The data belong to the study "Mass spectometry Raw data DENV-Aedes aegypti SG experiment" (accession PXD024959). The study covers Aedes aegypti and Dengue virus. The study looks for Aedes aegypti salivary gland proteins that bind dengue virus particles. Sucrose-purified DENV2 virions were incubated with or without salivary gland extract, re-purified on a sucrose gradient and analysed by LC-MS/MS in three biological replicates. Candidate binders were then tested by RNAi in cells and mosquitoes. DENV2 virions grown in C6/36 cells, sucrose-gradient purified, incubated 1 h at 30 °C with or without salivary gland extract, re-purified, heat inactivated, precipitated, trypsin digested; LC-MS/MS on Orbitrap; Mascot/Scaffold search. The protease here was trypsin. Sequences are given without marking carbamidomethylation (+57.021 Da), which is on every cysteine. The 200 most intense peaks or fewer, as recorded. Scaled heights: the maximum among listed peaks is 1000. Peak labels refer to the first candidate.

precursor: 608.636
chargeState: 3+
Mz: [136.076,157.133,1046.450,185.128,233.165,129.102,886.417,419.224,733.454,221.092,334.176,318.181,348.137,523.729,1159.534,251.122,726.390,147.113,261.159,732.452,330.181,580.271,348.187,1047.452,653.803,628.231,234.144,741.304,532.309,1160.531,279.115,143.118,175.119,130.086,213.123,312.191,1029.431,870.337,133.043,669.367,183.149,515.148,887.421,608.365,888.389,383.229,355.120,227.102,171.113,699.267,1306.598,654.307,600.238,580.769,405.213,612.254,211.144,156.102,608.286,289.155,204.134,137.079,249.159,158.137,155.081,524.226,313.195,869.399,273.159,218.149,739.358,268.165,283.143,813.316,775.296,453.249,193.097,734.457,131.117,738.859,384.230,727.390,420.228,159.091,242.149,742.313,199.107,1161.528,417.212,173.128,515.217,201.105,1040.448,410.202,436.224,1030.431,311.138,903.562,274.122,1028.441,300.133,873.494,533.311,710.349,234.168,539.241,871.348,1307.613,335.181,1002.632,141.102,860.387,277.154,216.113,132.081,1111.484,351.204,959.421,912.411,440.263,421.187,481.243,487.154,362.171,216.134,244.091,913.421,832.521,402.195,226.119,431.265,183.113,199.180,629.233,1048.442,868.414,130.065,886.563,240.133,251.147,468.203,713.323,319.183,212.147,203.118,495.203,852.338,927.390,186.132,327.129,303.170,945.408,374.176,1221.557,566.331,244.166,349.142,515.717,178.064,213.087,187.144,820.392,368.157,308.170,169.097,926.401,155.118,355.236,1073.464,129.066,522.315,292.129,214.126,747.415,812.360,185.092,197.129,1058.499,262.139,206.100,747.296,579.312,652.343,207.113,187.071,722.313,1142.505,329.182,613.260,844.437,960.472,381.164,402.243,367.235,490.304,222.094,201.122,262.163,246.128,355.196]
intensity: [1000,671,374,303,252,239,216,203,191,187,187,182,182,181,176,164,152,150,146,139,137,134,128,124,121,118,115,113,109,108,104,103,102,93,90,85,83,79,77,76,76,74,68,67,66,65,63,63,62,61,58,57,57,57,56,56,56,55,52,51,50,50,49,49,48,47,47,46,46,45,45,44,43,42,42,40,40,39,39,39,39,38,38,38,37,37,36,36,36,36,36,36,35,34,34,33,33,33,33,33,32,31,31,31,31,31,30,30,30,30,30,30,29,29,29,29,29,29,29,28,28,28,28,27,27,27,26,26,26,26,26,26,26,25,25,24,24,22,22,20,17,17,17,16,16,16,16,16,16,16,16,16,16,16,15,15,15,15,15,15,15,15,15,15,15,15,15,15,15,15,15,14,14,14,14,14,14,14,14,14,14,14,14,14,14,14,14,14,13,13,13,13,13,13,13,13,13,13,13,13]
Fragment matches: y1 +K at 147.113; y2 +S at 234.144; y4 +AN at 419.224; y5 +I at 532.309; y6 +H at 669.367; y7 +G at 726.390; y8 +C at 886.417; y9 +C at 1046.450; y9 2+ at 523.729; y10 +L at 1159.534; y10 2+ at 580.271; y11 +F at 1306.598; y11 2+ at 653.803; y12 2+ +L at 710.349; y14 2+ +YG at 820.392; b2 +AL at 185.128; b3 +Y at 348.187; b4 +G at 405.213; b13 2+ at 738.859; y1-H2O at 129.102; y1-NH3 at 130.086; y2-H2O at 216.134; y4-NH3 at 402.195; y6-NH3 at 652.343; y8-H2O at 868.414; y8-NH3 at 869.399; y9-H2O at 1028.441; y9-NH3 at 1029.431; y9-NH3 2+ at 515.217; y10-NH3 at 1142.505; b3-H2O at 330.181; a2 at 157.133; int. GL-CO at 143.118; int. GL at 171.113; int. YG-CO at 193.097; int. YG at 221.092; int. LF-CO at 233.165; int. LC-CO at 246.128; int. LY-CO at 249.159; int. LF at 261.159; int. LC at 274.122; int. LY at 277.154; int. GHI at 308.170; int. GLF at 318.181; int. LYG at 334.176; int. CGH at 355.120; int. FLC at 421.187; int. GLFL at 431.265; int. CGHI at 468.203; int. YGLF at 481.243; int. CCGH at 515.148; Imm-C(cam) at 133.043; Imm-Y at 136.076; Imm-Y isotope at 137.079; a2 isotope at 158.137; b2 isotope at 186.132; int. YG isotope at 222.094; int. LF-CO isotope at 234.168; int. LF isotope at 262.163; int. GLF isotope at 319.183; int. LYG isotope at 335.181; y4 isotope at 420.228; y9-NH3 2+ isotope at 515.717; y9 2+ isotope at 524.226; y5 isotope at 533.311; y10 2+ isotope at 580.769; y11 2+ isotope at 654.307; y7 isotope at 727.390; b13 2+ isotope at 739.358; y8 isotope at 887.421; y9-NH3 isotope at 1030.431; y9 isotope at 1047.452; y10 isotope at 1160.531; y10 2nd isotope at 1161.528
Hits: {"ALYGLFLCCGHIANSK": "very high"}
Modified residues: only the fixed ones; Molecular formula: C81H126N22O22S2; Calculated mass: 1822.8858 Da; Backbone bonds with an ion: 14 of 15; Observed mass: 1822.886 Da; Order not shown by the fragments: A1-L2